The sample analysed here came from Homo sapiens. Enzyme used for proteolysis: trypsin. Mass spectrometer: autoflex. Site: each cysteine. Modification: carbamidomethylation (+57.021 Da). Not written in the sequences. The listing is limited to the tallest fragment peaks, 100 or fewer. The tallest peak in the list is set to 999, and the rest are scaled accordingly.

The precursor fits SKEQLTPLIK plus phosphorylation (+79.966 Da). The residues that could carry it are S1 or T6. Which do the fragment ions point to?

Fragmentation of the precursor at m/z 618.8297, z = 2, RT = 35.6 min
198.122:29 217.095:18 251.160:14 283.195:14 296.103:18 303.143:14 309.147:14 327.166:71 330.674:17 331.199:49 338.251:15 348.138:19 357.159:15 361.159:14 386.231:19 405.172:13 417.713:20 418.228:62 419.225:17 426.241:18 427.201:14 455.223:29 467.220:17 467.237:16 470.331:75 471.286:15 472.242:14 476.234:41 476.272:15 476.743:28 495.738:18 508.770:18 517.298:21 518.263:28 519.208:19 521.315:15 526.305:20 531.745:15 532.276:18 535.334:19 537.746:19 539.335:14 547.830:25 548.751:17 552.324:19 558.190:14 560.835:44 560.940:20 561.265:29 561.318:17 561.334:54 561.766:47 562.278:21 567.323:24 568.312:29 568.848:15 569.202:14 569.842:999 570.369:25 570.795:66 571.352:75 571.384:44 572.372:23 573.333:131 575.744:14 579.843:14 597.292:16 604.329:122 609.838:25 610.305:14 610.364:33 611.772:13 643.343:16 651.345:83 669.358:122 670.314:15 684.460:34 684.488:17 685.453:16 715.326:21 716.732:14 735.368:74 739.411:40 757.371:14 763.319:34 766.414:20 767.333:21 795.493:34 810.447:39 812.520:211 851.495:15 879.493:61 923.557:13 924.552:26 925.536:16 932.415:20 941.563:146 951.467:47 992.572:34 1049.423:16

Assigned site S1: S(+79.97)KEQLTPLIK. Supporting ion data: y5 at 571.384, y7 at 812.520 and y8 at 941.563. Fit: S1, not T6.

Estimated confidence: near certain
Matched peaks: y4 470.331; y5 +T 571.384; y6 +L 684.460; y7 +Q 812.520; y8 +E 941.563; y8^2 471.286; y9^2 +K 535.334; b2 +S(+79.97)K 296.103; b6 767.333; y7-NH3 795.493; y8-H2O 923.557; y8-NH3 924.552; b2-H3PO4 198.122; b3-H3PO4 327.166; b4-H3PO4 455.223; b5-H3PO4 568.312; b6-H3PO4 669.358; b7-H3PO4 766.414; b8-H3PO4 879.493; b9-H3PO4 992.572; precursor-H3PO4^2 569.842; precursor-H2O^2 609.838; int. EQLT 472.242